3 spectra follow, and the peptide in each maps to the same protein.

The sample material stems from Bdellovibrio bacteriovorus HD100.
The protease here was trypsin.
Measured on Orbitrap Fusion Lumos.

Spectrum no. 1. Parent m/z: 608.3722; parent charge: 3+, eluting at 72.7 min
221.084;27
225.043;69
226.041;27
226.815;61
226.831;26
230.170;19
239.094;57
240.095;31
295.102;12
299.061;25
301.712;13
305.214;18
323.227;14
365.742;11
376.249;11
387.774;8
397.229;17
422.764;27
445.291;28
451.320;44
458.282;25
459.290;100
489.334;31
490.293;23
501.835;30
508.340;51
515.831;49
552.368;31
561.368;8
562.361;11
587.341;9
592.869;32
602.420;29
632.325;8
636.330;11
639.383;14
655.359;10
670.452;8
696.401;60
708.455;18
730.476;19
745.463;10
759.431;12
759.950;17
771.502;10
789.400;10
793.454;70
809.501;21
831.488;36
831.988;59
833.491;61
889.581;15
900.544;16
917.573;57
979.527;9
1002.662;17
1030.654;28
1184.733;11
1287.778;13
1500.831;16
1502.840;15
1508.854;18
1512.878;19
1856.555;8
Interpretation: (tmtpro)-RLLTELPGMGK(tmtpro)
Posterior probability: 99%
Peak identities: 305.214 -> intact tag; 397.229 -> y5 2+; 451.320 -> y1; 459.290 -> b5 2+; 508.340 -> y2; 515.831 -> b6 2+; 592.869 -> b8 2+; 639.383 -> y3; 670.452 -> b3-NH3; 696.401 -> y4; 771.502 -> b4-NH3; 793.454 -> y5; 889.581 -> a5; 900.544 -> b5-NH3; 917.573 -> b5; 1002.662 -> a6; 1030.654 -> b6; 1184.733 -> b8

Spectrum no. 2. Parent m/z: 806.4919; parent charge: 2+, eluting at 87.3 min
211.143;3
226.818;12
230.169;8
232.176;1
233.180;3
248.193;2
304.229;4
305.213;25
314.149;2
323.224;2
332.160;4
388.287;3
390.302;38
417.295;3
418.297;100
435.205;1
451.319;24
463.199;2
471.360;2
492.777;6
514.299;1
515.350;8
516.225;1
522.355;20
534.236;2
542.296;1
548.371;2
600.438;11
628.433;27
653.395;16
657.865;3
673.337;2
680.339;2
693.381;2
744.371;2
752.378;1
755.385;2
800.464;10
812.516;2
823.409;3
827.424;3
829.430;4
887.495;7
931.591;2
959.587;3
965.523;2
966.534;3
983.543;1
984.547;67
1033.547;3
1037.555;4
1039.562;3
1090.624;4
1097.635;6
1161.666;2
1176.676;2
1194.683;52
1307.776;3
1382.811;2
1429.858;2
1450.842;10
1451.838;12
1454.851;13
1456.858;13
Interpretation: (tmtpro)-LPLPSFMAK(tmtpro)
Posterior probability: 99%
Peak identities: 211.143 -> int(PL); 305.213 -> intact tag; 314.149 -> int(PSF-H2O); 332.160 -> int(PSF); 390.302 -> a1; 418.297 -> b1; 451.319 -> y1; 463.199 -> int(PSFM); 492.777 -> y6 2+; 515.350 -> b2; 522.355 -> y2; 534.236 -> int(PSFMA); 542.296 -> int(PLPSF); 600.438 -> a3; 628.433 -> b3; 653.395 -> y3; 673.337 -> int(PLPSFM); 800.464 -> y4; 812.516 -> b5; 887.495 -> y5; 931.591 -> a6; 959.587 -> b6; 966.534 -> y6-H2O; 984.547 -> y6; 1090.624 -> b7; 1097.635 -> y7; 1161.666 -> b8; 1176.676 -> y8-H2O; 1194.683 -> y8

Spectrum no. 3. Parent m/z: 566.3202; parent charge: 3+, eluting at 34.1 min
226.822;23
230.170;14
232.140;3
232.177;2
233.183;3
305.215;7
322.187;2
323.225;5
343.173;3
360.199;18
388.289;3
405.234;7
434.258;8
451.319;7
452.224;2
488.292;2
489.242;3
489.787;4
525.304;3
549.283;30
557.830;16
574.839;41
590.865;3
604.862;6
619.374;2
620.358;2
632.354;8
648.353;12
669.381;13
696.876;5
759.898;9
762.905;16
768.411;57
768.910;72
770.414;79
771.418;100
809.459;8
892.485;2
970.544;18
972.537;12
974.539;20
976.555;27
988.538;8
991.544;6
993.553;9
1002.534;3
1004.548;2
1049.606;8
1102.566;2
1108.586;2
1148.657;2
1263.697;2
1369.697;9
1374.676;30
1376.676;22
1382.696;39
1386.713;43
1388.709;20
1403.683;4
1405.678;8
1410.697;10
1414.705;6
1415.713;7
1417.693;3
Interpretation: (tmtpro)-EDVAGK(tmtpro)EQGR
Posterior probability: 99%
Peak identities: 232.140 -> y2; 305.215 -> intact tag; 343.173 -> y3-NH3; 360.199 -> y3; 434.258 -> b1; 489.242 -> y4; 489.787 -> y6 2+; 525.304 -> y7 2+; 549.283 -> b2; 574.839 -> y8 2+; 604.862 -> b6 2+; 620.358 -> a3; 632.354 -> y9 2+; 648.353 -> b3; 669.381 -> b7 2+; 1049.606 -> y7; 1263.697 -> y9

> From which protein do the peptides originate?
Small ribosomal subunit protein uS4B (rpsD2, Q6MIP0).

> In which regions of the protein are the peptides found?
RLLTELPGMGK (15-25), LPLPSFMAK (163-171), EDVAGKEQGR (172-181).

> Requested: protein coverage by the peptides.
14% coverage, from 30 of 208 residues.